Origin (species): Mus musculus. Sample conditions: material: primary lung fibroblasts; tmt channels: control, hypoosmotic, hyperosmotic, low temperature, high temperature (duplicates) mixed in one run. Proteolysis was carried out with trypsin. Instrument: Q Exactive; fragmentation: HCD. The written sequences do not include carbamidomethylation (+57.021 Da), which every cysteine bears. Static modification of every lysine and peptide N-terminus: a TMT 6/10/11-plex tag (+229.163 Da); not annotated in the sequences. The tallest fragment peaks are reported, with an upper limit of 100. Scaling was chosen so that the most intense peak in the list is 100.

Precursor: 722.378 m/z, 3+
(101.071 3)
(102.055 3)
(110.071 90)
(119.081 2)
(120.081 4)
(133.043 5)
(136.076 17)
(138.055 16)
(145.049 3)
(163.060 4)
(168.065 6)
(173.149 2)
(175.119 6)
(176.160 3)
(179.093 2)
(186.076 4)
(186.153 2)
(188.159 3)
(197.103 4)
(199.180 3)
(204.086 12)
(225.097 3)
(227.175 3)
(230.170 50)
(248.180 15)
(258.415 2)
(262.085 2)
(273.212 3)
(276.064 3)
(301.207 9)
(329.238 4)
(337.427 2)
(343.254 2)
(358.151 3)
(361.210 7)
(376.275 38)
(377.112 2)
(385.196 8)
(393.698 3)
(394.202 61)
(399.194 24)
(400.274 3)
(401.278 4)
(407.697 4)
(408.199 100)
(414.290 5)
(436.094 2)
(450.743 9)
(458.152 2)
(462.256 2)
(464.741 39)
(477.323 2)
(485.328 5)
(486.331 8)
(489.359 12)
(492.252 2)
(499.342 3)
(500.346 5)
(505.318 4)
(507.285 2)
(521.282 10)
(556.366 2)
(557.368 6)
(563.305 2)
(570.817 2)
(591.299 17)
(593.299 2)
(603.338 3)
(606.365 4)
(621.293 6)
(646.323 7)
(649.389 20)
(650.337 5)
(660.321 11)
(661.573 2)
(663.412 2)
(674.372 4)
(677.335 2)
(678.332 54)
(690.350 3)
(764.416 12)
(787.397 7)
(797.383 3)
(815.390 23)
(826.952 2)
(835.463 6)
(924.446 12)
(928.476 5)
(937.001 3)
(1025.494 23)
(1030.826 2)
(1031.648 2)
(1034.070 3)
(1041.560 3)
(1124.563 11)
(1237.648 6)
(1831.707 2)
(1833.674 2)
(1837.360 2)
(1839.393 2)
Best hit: MTESHLLVTCDCLK, probability 99%
Mods: only the fixed ones; Calculated monoisotopic mass: 2164.1096 Da; Cleavages seen: 13 of 13; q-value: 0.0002; Species: Mus musculus; Observed mass: 2164.112 Da
Labelled peaks: {"102.055": "Imm-E", "110.071": "Imm-H", "133.043": "Imm-C(cam)", "197.103": "internal-SH-28", "199.180": "internal-LL-28", "225.097": "internal-SH", "227.175": "internal-LL", "230.170": "whole tag", "262.085": "internal-TC", "276.064": "internal-CD", "361.210": "b1", "376.275": "y1", "377.112": "internal-TCD", "399.194": "b5-18(2+)", "408.199": "b5(2+)", "436.094": "internal-CDC", "462.256": "b2", "464.741": "b6(2+)", "489.359": "y2", "521.282": "b7(2+)", "563.305": "a3", "570.817": "b8(2+)", "591.299": "b3", "649.389": "y3", "650.337": "a4", "660.321": "b4-18", "678.332": "b4", "764.416": "y4", "787.397": "a5", "797.383": "b5-18", "815.390": "b5", "924.446": "y5", "928.476": "b6", "1025.494": "y6", "1041.560": "b7", "1124.563": "y7", "1237.648": "y8"}